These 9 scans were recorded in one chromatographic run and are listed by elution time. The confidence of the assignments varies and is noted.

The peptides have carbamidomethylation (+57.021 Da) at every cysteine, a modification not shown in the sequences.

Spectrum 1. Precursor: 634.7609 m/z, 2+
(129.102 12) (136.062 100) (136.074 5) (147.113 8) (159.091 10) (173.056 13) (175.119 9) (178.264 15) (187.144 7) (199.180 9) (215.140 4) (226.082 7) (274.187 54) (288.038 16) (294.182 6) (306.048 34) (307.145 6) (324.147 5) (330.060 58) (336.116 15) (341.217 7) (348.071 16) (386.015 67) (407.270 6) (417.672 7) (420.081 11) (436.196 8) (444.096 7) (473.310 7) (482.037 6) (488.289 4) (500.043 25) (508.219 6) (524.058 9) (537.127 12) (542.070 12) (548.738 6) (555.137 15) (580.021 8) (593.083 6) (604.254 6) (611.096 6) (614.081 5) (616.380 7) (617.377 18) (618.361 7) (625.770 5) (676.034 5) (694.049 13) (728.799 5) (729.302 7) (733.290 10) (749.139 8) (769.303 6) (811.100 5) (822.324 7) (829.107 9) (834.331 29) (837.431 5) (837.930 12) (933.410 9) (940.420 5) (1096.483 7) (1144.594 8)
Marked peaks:
- y1, 175.119
- y3, 436.196
- y5, 733.290
- y6, 834.331
- y6^2, 417.672
- y7, 933.410
- y8, 1096.483
- y8^2, 548.738
- b1, 173.056
- b2, 336.116
- imm Y, 136.074
Peptide matches:
1) [Carbamyl]-EYVTCHTCR [40%]

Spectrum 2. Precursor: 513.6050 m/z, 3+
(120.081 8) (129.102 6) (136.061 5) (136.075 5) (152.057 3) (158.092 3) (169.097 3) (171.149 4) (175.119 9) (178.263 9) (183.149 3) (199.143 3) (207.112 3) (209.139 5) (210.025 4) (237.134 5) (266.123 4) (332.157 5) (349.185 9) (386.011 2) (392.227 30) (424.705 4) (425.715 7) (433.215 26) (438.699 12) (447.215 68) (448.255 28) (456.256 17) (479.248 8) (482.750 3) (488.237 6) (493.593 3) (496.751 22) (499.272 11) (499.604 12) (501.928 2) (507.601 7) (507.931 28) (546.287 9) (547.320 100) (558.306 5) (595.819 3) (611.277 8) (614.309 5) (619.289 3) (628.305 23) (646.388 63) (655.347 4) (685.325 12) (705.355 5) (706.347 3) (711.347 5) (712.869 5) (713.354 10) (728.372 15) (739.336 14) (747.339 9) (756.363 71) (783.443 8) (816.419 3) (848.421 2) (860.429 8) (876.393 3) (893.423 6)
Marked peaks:
- y1, 175.119
- y3, 349.185
- y4, 448.255
- y5, 547.320
- y6, 646.388
- y7, 783.443
- y7^2, 392.227
- y9^2, 456.256
- b5, 628.305
- b6, 685.325
- b7, 756.363
- b8, 893.423
- b8^2, 447.215
- b9^2, 496.751
- b10^2, 546.287
- b11^2, 595.819
- y1-NH3, 158.092
- y3-NH3, 332.157
- b5-NH3, 611.277
- b7-NH3, 739.336
- b8-NH3, 876.393
- b8-NH3^2, 438.699
- b9-NH3^2, 488.237
- a7, 728.372
- p-H2O^3, 507.601
- p-NH3^3, 507.931
- internal VV-CO, 171.149
- internal VV, 199.143
- internal HV-CO, 209.139
- internal HV, 237.134
- internal GAH, 266.123
Peptide matches:
1) [Carbamyl]-RLAEDGAHVVVSSR [70%]

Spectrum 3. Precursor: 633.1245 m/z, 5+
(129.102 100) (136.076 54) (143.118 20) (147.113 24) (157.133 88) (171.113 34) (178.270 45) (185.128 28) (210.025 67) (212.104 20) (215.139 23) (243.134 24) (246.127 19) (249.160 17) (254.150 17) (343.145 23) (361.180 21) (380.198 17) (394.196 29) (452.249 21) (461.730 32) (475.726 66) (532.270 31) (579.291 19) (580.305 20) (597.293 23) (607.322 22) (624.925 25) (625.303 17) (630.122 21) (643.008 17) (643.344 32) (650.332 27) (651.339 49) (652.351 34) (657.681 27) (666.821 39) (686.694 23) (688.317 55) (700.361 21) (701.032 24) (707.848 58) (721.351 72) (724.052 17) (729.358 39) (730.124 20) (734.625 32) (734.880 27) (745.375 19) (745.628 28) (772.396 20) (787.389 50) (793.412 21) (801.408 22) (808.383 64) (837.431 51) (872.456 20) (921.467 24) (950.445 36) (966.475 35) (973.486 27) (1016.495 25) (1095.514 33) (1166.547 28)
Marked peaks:
- y1, 147.113
- y5, 607.322
- y7, 801.408
- y9, 973.486
- y13^2, 707.848
- y14^2, 793.412
- y19^3, 700.361
- b2, 185.128
- b6, 688.317
- b7, 787.389
- b7^2, 394.196
- b8, 950.445
- b8^2, 475.726
- b9^2, 532.270
- b11^2, 625.303
- y1-H2O, 129.102
- b12-H2O^2, 666.821
- a2, 157.133
- internal PNM, 343.145
- imm Y, 136.076
Peptide matches:
1) ALNDHHVYLEGTLLK[Carbamyl]PNMVTAGHACTKK [30%]

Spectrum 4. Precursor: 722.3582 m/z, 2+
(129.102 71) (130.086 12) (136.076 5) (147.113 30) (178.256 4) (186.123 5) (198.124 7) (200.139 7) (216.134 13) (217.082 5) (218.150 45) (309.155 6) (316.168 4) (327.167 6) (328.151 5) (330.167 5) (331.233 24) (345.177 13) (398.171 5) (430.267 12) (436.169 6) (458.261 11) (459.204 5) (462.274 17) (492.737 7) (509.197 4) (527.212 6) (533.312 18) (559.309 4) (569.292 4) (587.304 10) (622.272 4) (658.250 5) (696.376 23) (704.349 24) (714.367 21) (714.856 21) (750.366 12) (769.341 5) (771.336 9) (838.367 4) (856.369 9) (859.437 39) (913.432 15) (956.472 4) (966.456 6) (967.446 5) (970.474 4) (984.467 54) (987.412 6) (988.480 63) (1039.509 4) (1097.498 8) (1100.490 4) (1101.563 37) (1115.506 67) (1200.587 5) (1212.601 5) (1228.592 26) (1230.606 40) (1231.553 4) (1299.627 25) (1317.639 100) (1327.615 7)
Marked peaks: no ion series assigned
Peptide matches: unassigned

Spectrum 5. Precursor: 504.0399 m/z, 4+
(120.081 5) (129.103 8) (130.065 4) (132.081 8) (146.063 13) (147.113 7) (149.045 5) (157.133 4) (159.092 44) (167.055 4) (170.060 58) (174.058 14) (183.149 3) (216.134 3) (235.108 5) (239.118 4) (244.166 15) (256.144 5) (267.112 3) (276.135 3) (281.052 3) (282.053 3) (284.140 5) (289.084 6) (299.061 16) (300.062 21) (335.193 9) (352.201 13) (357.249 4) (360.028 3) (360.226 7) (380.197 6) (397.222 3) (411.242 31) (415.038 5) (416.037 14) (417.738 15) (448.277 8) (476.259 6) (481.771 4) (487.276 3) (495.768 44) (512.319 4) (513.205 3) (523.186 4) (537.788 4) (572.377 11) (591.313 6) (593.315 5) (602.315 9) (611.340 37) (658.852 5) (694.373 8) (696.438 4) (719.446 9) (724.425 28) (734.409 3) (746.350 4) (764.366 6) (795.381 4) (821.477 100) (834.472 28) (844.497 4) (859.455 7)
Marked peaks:
- y1, 147.113
- y7, 844.497
- y8^2, 487.276
- y9^2, 537.788
- y10^2, 602.315
- y11^2, 658.852
- y12^2, 694.373
- b5, 512.319
- b7, 696.438
- y1-H2O, 129.103
- y10-H2O^2, 593.315
- b12-H2O^2, 611.340
Peptide matches:
1) LKAQALAIETEAELERVK as its M+1 isotope [90%]

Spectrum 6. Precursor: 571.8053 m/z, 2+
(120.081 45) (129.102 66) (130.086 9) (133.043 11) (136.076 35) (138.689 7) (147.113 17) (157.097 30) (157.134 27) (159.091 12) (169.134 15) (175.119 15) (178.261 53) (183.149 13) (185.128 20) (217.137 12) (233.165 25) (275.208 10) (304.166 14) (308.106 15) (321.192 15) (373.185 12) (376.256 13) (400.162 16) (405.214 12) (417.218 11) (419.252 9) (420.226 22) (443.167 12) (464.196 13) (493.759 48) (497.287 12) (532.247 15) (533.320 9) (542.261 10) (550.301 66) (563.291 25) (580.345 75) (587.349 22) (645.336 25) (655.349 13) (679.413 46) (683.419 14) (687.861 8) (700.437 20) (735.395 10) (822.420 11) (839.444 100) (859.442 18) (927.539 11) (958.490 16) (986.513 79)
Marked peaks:
- y1, 147.113
- y2, 275.208
- y3, 376.256
- y5, 580.345
- y6, 679.413
- y7, 839.444
- y7^2, 420.226
- y8, 986.513
- y8^2, 493.759
- b1, 157.097
- b2, 304.166
- b3, 464.196
- y1-NH3, 130.086
- y7-NH3, 822.420
- a1, 129.102
- p-NH3^2, 563.291
- internal FC, 308.106
- internal VGFT, 405.214
- imm F, 120.081
- imm C(cam), 133.043
Peptide matches:
1) [Carbamyl]-LFCVGFTKK [85%]

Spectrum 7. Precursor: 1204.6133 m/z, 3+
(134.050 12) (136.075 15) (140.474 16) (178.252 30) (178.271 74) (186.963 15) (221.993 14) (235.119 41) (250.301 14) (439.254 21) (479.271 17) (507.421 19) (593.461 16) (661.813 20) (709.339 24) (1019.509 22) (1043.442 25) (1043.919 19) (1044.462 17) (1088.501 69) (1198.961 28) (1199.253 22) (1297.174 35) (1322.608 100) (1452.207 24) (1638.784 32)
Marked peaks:
- y10, 1088.501
- y12, 1322.608
- y12^2, 661.813
- b6, 709.339
- b9, 1019.509
- b14, 1638.784
- internal PLVE, 439.254
- imm Y, 136.075
Peptide matches:
1) QCIVAHPVNPPYYVPLVELVPHPETAPATMDR as its M+1 isotope [60%]

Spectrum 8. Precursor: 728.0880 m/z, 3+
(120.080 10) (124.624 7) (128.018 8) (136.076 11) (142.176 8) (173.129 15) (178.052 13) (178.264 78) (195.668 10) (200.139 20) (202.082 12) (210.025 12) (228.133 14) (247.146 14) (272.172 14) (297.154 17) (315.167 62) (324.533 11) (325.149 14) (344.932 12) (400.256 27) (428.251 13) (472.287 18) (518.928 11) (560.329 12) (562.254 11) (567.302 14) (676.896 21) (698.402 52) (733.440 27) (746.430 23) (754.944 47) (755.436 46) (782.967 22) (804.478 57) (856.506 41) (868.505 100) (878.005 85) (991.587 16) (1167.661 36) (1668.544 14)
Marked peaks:
- y2, 272.172
- y4, 472.287
- y7, 868.505
- y10, 1167.661
- y12^2, 698.402
- y13^2, 754.944
- y14^2, 804.478
- y15^2, 878.005
- y17^2, 991.587
- b3, 315.167
- b4, 428.251
- y4-NH3^2, 228.133
- y13-NH3^2, 746.430
- b3-H2O, 297.154
- a2, 173.129
- a4, 400.256
- internal SN, 202.082
- internal FV, 247.146
- imm F, 120.080
Peptide matches:
1) LSNIFVIGK[Carbamyl]GNKPWISLPR [80%]

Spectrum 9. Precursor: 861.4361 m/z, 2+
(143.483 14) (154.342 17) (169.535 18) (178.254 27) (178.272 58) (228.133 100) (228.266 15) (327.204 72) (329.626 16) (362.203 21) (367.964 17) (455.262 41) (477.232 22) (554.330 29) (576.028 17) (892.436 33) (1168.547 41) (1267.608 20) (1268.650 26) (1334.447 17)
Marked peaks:
- y3, 362.203
- y4, 477.232
- y9, 892.436
- y11, 1168.547
- y12, 1267.608
- b2, 228.133
- b3, 327.204
- b4, 455.262
- b5, 554.330
Peptide matches:
1) [Carbamyl]-AIVQVFEGTSGIDSQK [40%]

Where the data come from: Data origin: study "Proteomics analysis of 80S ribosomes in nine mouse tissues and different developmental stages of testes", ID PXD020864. Biological source: Mus musculus. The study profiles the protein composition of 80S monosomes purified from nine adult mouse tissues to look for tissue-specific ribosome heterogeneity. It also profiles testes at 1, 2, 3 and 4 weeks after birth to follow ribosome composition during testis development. Experimental condition: material: kidney; time: adult; extract: 80S ribosome (monosome) proteins. Proteins were subjected to digestion with trypsin. Spectra were acquired by HCD fragmentation; the instrument was Orbitrap Fusion Lumos.